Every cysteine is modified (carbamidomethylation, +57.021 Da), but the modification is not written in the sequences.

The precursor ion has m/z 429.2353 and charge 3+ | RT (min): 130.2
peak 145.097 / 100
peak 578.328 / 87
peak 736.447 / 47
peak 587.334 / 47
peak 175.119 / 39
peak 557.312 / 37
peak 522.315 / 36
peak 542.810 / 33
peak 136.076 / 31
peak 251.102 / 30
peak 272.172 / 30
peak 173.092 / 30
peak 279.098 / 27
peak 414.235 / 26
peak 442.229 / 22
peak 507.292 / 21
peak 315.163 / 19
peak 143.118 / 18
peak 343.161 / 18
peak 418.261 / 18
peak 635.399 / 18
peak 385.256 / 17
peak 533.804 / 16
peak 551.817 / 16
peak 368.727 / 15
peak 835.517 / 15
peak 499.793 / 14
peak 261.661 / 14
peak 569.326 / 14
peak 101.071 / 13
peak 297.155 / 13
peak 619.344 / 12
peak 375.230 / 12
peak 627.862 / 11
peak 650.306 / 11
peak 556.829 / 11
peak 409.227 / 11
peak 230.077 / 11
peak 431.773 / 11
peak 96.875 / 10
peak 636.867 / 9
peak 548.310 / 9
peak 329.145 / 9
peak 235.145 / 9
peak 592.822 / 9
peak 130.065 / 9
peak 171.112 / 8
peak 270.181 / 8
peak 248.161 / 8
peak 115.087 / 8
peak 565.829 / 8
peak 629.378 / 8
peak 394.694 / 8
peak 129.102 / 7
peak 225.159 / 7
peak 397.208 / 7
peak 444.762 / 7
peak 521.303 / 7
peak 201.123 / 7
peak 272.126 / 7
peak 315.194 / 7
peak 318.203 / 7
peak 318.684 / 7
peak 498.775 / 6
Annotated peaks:
* 175.119 = y1
* 272.172 = y2
* 385.256 = y3
* 522.315 = y4
* 261.661 = y4^2
* 635.399 = y5
* 318.203 = y5^2
* 736.447 = y6
* 368.727 = y6^2
* 835.517 = y7
* 418.261 = y7^2
* 499.793 = y8^2
* 557.312 = y9^2
* 592.822 = y10^2
* 173.092 = b2
* 145.097 = a2
* 201.123 = internal VT
* 251.102 = internal DY-CO
* 279.098 = internal DY
* 136.076 = Y immonium
Candidates:
  TADYVTLHIPR: 99%
Modifications: none | Elemental formula: C58H92N16O17 | Monoisotopic mass: 1284.6826 Da | Mass error: +1.1 ppm | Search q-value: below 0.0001 | Neutral mass: 1284.684 Da | Order taken from the database: none

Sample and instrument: The sample: organism: Synechococcus; treatment: cyanophage infection. Digested with trypsin. Peptides were fragmented with HCD and the spectra were recorded on Q Exactive.